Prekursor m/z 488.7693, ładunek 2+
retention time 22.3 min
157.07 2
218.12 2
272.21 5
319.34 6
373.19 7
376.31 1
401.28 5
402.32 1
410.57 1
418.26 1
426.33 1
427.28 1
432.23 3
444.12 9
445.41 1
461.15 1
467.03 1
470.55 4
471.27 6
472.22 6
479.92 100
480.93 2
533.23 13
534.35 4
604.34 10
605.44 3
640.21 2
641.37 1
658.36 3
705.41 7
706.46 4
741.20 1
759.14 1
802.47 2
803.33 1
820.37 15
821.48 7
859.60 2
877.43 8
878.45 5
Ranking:
- VGDTATLTAK: 99%
Modified residues: none | Theoretical neutral mass: 975.5237 Da | Matched intensity: 83% | Cleavages seen: 8 of 9 | Protein match: Ig-like domain (Group 2) (SAMN02745229_02748, A0A1M5ZVN4) | Residues: 678-687 | Organism: Butyrivibrio fibrisolvens | Measured neutral mass: 975.524 Da | Residues the ladder does not order: A9-K10
Marked peaks: 479.92 prec-H2O(2+); 820.37 y8; 533.23 y5; 604.34 y6; 444.12 b5; 877.43 y9; 705.41 y7; 821.48 y8+i; 373.19 b4; 319.34 y3; 272.21 b3; 878.45 y9+i; 706.46 y7+i; 534.35 y5+i; 432.23 y4; 605.44 y6+i; 658.36 b7; 640.21 b7-H2O; 218.12 y2

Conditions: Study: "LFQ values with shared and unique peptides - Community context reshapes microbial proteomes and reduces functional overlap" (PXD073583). Recorded for this sample: medium: YCFA medium. Protease: trypsin. Acquired with CID fragmentation. Fragment tolerance: 0.5 m/z.